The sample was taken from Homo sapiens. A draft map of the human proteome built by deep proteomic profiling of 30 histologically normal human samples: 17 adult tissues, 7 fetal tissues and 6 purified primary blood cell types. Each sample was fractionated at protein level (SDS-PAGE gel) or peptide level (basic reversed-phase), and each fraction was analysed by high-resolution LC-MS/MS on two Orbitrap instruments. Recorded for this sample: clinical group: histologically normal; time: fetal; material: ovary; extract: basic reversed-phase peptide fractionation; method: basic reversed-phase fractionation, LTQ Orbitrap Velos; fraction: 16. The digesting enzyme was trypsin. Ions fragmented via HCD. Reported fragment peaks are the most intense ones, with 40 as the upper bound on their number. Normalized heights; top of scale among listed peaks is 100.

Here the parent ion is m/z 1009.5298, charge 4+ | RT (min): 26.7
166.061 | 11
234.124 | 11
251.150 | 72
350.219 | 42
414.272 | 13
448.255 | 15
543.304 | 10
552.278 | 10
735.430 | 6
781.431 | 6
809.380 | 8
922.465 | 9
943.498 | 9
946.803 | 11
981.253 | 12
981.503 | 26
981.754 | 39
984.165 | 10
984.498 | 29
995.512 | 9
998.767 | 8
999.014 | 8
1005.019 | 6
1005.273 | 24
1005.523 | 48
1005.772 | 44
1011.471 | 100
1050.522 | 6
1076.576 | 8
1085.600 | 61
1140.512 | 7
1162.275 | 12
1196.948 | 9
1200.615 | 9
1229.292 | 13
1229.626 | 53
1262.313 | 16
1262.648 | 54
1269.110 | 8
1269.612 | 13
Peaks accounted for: [(448.26, "y4"), (1085.60, "y10"), (543.30, "y10(2+)"), (1229.29, "y34(3+)"), (1262.31, "y35(3+)"), (981.25, "y36(4+)"), (251.15, "b2"), (350.22, "b3"), (552.28, "b5"), (809.38, "b7"), (922.47, "b8"), (1050.52, "b9"), (1269.11, "b23(2+)"), (984.17, "b27(3+)"), (1005.02, "p-18(4+)"), (1005.27, "p-17(4+)"), (414.27, "int LKAT"), (981.50, "y36(4+) M+1"), (981.75, "y36(4+) M+2"), (984.50, "b27(3+) M+1"), (1005.52, "p-17(4+) M+1"), (1005.77, "p-17(4+) M+2"), (1229.63, "y34(3+) M+1"), (1262.65, "y35(3+) M+1"), (1269.61, "b23(2+) M+1")]
ID: IHVSDQELQSANASVDDSRLEELKATLPSPDKLPGFK 90%
Monoisotopic mass: 4034.0597 Da | Intensity explained: 74% | Bond coverage: 10 of 36 | Organism: Homo sapiens | Order not fixed by the main ion series: S4-D5, Q6-E7, S10-L23, K24-L27, P28-L33, P34-K37